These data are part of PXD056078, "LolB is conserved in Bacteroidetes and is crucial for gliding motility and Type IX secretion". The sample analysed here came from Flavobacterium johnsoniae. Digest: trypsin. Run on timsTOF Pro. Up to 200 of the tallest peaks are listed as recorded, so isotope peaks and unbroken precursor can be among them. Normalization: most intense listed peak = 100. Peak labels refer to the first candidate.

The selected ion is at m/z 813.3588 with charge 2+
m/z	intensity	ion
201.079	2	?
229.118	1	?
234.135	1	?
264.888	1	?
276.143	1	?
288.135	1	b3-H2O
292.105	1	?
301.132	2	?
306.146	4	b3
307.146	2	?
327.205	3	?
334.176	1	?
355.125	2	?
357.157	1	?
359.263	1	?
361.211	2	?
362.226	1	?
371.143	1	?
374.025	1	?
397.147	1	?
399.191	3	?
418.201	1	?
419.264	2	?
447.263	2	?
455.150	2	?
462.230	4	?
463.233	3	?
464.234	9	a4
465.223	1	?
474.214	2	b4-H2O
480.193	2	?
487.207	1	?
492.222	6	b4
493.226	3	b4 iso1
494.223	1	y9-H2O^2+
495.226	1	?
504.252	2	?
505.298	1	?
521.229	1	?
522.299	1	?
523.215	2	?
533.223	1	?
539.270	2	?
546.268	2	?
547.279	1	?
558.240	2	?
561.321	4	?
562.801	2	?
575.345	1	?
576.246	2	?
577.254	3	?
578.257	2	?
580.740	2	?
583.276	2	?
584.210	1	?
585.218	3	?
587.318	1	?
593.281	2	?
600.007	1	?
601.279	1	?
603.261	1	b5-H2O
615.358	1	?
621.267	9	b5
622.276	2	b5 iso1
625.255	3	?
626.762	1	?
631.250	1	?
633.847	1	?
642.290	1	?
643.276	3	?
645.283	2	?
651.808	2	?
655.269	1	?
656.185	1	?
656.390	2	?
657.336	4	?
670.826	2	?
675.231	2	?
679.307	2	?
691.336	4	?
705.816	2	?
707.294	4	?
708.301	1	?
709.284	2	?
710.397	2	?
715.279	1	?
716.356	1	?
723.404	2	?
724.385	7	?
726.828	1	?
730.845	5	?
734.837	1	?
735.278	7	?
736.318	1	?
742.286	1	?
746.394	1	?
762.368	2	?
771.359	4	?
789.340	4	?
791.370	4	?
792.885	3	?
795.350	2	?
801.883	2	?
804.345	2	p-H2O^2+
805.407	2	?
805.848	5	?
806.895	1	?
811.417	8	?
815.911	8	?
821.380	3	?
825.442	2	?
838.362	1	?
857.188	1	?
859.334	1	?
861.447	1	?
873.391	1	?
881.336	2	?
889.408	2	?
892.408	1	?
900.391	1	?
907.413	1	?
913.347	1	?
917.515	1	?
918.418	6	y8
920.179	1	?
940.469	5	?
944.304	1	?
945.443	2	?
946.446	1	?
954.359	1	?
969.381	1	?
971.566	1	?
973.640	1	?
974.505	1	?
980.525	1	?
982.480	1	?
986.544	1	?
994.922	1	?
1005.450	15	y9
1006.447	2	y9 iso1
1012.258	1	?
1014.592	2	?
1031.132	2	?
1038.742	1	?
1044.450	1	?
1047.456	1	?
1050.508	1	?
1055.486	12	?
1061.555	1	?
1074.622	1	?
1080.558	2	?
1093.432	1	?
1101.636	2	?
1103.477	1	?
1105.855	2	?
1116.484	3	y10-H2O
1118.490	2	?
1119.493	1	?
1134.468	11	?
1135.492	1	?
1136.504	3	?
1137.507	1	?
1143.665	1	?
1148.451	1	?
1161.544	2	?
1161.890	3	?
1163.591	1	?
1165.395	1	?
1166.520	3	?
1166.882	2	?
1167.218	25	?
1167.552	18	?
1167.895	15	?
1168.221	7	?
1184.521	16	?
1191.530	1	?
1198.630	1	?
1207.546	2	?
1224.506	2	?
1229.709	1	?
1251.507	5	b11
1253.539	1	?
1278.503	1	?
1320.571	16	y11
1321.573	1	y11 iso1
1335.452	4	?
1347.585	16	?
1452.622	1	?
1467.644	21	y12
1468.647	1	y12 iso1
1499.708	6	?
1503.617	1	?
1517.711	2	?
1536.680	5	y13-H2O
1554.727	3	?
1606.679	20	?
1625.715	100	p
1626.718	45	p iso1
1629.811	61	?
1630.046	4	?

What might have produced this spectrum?
ASFWESFDGHSPMK (confident, 99%)